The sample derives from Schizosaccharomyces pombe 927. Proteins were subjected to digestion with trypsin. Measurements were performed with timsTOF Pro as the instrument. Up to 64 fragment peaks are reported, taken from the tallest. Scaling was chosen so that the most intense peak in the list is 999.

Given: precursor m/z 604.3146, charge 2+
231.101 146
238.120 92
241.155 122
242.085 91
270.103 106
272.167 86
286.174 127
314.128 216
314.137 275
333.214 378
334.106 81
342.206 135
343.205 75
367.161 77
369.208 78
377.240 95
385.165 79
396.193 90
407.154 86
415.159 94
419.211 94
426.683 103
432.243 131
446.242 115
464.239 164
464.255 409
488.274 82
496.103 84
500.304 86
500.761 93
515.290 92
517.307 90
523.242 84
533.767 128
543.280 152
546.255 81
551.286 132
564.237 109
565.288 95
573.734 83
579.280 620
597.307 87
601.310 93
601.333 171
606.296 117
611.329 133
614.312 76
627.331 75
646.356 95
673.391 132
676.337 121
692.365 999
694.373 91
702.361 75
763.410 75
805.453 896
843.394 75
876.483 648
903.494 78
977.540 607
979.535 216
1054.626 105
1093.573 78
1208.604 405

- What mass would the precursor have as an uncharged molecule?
  1206.615 Da, where the mass equals 2 times (m/z − 1.00728).

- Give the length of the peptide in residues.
  It has 11 residues.

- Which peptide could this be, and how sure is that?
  {"TETALLDMSVK": "99%"}

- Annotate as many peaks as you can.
  333.214 y3, 464.255 y4, 579.280 y5, 692.365 y6, 805.453 y7, 876.483 y8, 977.540 y9, 231.101 b2, 446.242 y4-H2O, 314.137 b3-H2O, 385.165 b4-H2O, 611.329 b6-H2O, 286.174 internal TAL, 334.106 internal DMS, 342.206 internal LLD

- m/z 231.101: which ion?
  The signal at m/z 231.101 is annotated b2: the first 2 residues (TE), charge 1+.

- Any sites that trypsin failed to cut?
  No missed cleavages.

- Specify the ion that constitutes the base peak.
  m/z 692.365 is assigned as y6, that is, the last 6 residues (LDMSVK), charge 1+.

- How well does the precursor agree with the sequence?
  Against the calculated m/z of 604.3156, the error is -1.6 ppm.